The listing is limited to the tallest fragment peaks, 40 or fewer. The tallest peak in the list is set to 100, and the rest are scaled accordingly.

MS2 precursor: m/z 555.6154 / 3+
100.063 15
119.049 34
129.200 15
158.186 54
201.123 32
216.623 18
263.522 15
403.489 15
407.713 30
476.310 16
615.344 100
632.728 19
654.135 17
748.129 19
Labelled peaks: 201.123 -> b2 | 615.344 -> y4
Proposed peptide: SLTSLPC[Carbamidomethyl]YQHFRR
Posterior probability: 0.60
Precursor neutral mass: 1663.824 Da

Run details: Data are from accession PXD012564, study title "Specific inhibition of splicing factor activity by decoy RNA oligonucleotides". Biological source: Homo sapiens. Conditions of this sample: strain: HEK293; material: nuclear extract; extract: biotinylated RNA oligonucleotide pull-down. Cleavage enzyme: trypsin. Instrument = Q Exactive. These are deconvoluted peaks, so an ion of higher charge, the precursor included, can appear at its 1+ m/z.